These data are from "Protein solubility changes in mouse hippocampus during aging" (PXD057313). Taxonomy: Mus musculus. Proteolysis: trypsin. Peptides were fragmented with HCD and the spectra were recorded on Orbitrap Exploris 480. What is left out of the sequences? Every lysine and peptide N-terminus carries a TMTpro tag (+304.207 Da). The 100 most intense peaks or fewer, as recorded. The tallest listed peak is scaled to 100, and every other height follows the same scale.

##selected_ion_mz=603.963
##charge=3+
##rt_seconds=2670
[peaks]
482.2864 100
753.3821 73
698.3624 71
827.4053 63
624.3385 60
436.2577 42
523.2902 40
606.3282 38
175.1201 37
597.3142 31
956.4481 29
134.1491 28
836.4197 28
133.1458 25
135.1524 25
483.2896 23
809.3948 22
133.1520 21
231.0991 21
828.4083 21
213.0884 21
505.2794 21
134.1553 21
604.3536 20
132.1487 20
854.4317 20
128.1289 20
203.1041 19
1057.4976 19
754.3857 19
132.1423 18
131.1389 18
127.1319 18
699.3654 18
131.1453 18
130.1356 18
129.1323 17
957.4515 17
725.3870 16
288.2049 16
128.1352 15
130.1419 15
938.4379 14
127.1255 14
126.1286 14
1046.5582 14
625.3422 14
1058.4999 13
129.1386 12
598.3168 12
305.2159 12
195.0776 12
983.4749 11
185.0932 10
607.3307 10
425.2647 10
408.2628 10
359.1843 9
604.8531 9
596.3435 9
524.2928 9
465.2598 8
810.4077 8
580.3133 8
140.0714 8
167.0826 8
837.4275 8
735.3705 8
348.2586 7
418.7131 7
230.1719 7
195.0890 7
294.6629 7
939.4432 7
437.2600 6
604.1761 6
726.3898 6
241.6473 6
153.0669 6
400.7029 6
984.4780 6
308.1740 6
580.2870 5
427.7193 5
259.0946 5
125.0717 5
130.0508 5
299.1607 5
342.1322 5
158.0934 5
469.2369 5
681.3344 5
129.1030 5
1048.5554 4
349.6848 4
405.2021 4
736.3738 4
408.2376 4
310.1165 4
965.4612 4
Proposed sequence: MSTETEETDGHLR
Conf.: confident
Formula: C67[13C]7H121N19[15N]2O29S
Calculated monoisotopic mass: 1808.8535 Da
Bond coverage: 12 of 12
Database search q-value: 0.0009
Protein match: Ubiquitin carboxyl-terminal hydrolase 15 (Usp15, Q8R5H1)
Position in protein: 620-632
Species: Mus musculus
Neutral mass: 1808.867 Da
Order not shown by the fragments: none
Assigned peaks:
* 175.1201 = y1
* 288.2049 = y2
* 425.2647 = y3
* 482.2864 = y4
* 241.6473 = y4 2+
* 597.3142 = y5
* 299.1607 = y5 2+
* 698.3624 = y6
* 349.6848 = y6 2+
* 827.4053 = y7
* 956.4481 = y8
* 1057.4976 = y9
* 436.2577 = b1
* 523.2902 = b2
* 624.3385 = b3
* 753.3821 = b4
* 854.4317 = b5
* 983.4749 = b6
* 158.0934 = y1-NH3
* 408.2376 = y3-NH3
* 465.2598 = y4-NH3
* 580.2870 = y5-NH3
* 681.3344 = y6-NH3
* 809.3948 = y7-H2O
* 405.2021 = y7-H2O 2+
* 938.4379 = y8-H2O
* 505.2794 = b2-H2O
* 606.3282 = b3-H2O
* 735.3705 = b4-H2O
* 836.4197 = b5-H2O
* 965.4612 = b6-H2O
* 408.2628 = a1
* 596.3435 = a3
* 725.3870 = a4
* 195.0890 = GH internal
* 203.1041 = TE-CO internal
* 213.0884 = TE-H2O internal
* 231.0991 = TE internal
* 259.0946 = EE internal
* 308.1740 = GHL internal
* 310.1165 = DGH internal
* 305.2159 = tag ion
* 126.1286 = tag reporter
* 127.1255 = tag reporter
* 127.1319 = tag reporter
* 128.1289 = tag reporter
* 128.1352 = tag reporter
* 129.1323 = tag reporter
* 129.1386 = tag reporter
* 130.1356 = tag reporter
* 130.1419 = tag reporter
* 131.1389 = tag reporter
* 131.1453 = tag reporter
* 132.1423 = tag reporter
* 132.1487 = tag reporter
* 133.1458 = tag reporter
* 133.1520 = tag reporter
* 134.1491 = tag reporter
* 134.1553 = tag reporter
* 135.1524 = tag reporter
* 437.2600 = b1 isotope
* 483.2896 = y4 isotope
* 524.2928 = b2 isotope
* 598.3168 = y5 isotope
* 607.3307 = b3-H2O isotope
* 625.3422 = b3 isotope
* 699.3654 = y6 isotope
* 726.3898 = a4 isotope
* 736.3738 = b4-H2O isotope
* 754.3857 = b4 isotope
* 828.4083 = y7 isotope
* 837.4275 = b5-H2O isotope
* 939.4432 = y8-H2O isotope
* 957.4515 = y8 isotope
* 984.4780 = b6 isotope
* 1058.4999 = y9 isotope